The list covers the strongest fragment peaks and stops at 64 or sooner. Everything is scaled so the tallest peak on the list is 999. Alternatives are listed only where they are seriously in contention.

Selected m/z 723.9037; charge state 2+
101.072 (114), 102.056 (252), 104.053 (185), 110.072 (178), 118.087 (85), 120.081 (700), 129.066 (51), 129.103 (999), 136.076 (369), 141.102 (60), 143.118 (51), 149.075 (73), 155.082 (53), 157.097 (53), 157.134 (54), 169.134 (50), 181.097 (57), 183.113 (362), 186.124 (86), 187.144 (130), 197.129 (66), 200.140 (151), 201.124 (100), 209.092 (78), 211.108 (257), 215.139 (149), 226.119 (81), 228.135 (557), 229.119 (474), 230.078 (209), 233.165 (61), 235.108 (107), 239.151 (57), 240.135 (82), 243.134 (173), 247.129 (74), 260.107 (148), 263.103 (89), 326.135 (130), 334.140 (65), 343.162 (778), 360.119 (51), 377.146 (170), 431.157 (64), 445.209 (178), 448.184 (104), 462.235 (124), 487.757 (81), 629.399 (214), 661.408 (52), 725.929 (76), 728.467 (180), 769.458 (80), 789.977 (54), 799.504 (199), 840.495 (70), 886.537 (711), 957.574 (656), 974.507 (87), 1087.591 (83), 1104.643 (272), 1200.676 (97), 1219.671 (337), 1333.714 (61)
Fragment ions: y1 +V at 118.087; y2 +E at 247.129; y5 +RIL at 629.399; y6 +V at 728.467; y7 +A at 799.504; y8 +S at 886.537; y9 +A at 957.574; y10 +F at 1104.643; y11 +D at 1219.671; y12 +N at 1333.714; b2 +LN at 228.135; b3 +D at 343.162; b9 at 974.507; b9²⁺ at 487.757; b10 +I at 1087.591; b11 +L at 1200.676; y2-H2O at 229.119; b2-NH3 at 211.108; b3-NH3 at 326.135; a2 at 200.140; int(LE-CO) at 215.139; int(ND) at 230.078; int(DF-CO) at 235.108; int(LE) at 243.134; int(DF) at 263.103; int(DFA) at 334.140; int(NDF) at 377.146; int(NDFA) at 448.184; E immonium at 102.056; F immonium at 120.081
Candidate: LNDFASAVRILEV (99%)
PTMs: none
Share of listed intensity explained: 63%
Backbone bonds with an ion: 12 of 12
Protein: Cytochrome c oxidase subunit 5A, mitochondrial (Cox5a, P12787)
Protein positions: 95-107
Organism: Mus musculus

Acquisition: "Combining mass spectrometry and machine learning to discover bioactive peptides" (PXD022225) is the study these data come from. The sample was sourced from Mus musculus. Heat-stabilized tissue extracted with 0.5% acetic acid or 6 M urea, 10 kDa MWCO filtration, C8 StageTips, no reduction/alkylation; nano-LC C18 160 min gradient on Q Exactive/QE HF, top6 HCD DDA. The sample: material: brain; strain: C57BL/KS; genotype: Lepr db/+; health: lean control; time: age 15 weeks. Digestion protocol: none (no protease). Precursor fragmentation: HCD.